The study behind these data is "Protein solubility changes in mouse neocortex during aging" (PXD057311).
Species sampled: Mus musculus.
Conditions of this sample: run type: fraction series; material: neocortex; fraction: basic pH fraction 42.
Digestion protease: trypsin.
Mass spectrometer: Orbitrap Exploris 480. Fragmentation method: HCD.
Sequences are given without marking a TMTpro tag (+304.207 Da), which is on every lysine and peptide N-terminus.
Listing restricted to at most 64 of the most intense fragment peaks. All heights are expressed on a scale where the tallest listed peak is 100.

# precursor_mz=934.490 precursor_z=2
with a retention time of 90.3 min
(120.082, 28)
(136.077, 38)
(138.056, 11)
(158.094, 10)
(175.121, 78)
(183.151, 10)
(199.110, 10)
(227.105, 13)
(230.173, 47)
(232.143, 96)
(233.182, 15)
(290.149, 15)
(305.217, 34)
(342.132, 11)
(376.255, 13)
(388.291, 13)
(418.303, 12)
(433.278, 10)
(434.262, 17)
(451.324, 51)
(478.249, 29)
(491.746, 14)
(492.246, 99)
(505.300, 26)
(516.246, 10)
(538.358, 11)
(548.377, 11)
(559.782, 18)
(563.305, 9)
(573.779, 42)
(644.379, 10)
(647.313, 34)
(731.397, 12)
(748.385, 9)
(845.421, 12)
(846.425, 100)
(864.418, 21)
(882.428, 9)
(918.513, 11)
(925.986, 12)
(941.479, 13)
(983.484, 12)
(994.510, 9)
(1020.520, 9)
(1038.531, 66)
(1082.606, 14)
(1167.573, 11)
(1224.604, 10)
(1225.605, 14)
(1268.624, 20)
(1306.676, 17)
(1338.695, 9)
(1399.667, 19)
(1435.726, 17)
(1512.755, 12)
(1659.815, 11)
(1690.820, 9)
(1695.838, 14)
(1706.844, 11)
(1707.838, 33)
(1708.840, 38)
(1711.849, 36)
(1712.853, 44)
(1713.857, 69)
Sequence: EESGSSLTEILADGR - 90%
Modified residues: only the fixed ones
Calculated mass: 1866.9495 Da
Intensity explained: 19%
Measured neutral mass: 1866.965 Da
Stretches of unproven order: S3-L7, T8-E9, I10-D13
Fragment ions:
158.094  y1-NH3
175.121  y1
232.143  y2
305.217  intact tag
434.262  b1
563.305  b2
644.379  y6
925.986  precursor-NH3++
994.510  b7
1224.604  b9
1225.605  b9 isotope